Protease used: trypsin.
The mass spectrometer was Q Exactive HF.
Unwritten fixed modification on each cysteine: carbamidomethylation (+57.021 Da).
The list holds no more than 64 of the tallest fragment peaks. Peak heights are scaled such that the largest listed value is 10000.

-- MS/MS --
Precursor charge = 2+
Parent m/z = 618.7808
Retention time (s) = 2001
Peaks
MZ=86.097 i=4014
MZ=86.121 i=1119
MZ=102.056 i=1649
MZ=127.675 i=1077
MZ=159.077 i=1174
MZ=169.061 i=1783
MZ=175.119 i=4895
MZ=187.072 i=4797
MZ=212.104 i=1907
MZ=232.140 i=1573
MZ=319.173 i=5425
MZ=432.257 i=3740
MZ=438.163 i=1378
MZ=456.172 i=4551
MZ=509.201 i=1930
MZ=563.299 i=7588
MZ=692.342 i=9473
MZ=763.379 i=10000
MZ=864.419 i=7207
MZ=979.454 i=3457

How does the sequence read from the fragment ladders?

From precursor m/z 618.7808 and charge 2+, the neutral mass comes to 1235.547 Da.

y series, read from the C-terminus, starting from water plus a proton (19.018):
y1 175.119: +156.101 = R
y2 232.140: +57.021 = G
y3 319.173: +87.033 = S
y4 432.257: +113.084 = L/I
y5 563.299: +131.042 = M
y6 692.342: +129.043 = E
y7 763.379: +71.037 = A
y8 864.419: +101.040 = T
y9 979.454: +115.035 = D
Difference between MH+ and the last y ion: 257.10 = perhaps A + W, or C(+57.02) + P, or E + Q (order unknown)

From these steps alone: [gap 257.10]DTAEMLSGR. I and L are not distinguished.

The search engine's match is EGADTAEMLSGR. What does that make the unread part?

The gap of 257.10 is EGA, calculated 257.101.
Whole peptide: calculated 1235.545 Da, measured 1235.547.

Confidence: firm
Fragment annotation: y7 = 763.38; y6 = 692.34; y5 = 563.30; y8 = 864.42; y3 = 319.17; y1 = 175.12; b2 = 187.07; b5-H2O = 456.17; imm. L/I = 86.10; y4 = 432.26; y9 = 979.45; b2-H2O = 169.06; a1 = 102.06; y2 = 232.14; a2 = 159.08